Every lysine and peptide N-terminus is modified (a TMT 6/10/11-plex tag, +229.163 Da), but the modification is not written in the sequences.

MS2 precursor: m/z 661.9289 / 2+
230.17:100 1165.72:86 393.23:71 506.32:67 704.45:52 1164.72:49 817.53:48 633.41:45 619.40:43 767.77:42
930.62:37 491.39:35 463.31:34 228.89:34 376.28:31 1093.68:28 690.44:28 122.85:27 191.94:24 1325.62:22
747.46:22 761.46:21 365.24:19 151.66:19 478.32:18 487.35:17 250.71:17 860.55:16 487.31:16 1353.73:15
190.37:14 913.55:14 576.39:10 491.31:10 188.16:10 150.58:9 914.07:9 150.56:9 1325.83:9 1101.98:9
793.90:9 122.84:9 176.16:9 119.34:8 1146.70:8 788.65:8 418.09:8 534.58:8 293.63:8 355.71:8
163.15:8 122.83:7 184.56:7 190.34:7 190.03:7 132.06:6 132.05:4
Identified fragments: cleaved tag 230.17; a1 365.24; y1 376.28; b1 393.23; y2 463.31; a2 478.32; b2 506.32; y3 576.39; b3 619.40; y4 633.41; b4 690.44; y5 704.45; b5 747.46; y6 817.53; b6 860.55; y7 930.62
Putative peptide: YIIAGISK (confident)
Modifications: only the fixed ones | Elemental formula: C57[13C]8H109N11[15N]2O15 | Backbone bonds with an ion: 7 of 7 | Residues the ladder does not order: none

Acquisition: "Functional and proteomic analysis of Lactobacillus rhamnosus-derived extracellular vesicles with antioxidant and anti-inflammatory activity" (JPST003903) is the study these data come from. organism=Lacticaseibacillus rhamnosus. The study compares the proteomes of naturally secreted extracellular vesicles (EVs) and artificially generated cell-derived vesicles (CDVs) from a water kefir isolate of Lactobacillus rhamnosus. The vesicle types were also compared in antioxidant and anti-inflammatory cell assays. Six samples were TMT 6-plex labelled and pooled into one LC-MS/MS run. The digesting enzyme was trypsin. Fragmentation was done with HCD.